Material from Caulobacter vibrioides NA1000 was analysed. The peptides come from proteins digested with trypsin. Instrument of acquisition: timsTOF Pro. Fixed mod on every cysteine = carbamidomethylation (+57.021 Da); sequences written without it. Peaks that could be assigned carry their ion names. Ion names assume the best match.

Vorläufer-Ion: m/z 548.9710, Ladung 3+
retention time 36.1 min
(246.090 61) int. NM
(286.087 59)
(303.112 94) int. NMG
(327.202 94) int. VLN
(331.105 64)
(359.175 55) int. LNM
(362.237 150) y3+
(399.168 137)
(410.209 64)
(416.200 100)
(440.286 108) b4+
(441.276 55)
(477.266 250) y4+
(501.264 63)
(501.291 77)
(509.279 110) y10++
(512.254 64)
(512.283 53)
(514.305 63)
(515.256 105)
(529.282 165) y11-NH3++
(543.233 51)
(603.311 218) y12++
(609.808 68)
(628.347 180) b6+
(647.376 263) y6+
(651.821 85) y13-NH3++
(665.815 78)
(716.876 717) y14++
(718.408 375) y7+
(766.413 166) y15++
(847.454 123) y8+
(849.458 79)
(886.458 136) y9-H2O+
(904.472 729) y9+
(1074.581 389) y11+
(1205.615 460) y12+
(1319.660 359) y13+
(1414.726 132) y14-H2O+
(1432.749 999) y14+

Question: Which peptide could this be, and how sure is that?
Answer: IVLNMGIGEAVADSKK (confident)

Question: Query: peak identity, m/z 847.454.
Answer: The ion observed at m/z 847.454 is y8+. It represents the last 8 residues (EAVADSKK), charge 1+.

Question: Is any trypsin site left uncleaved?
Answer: 1 found, after K15.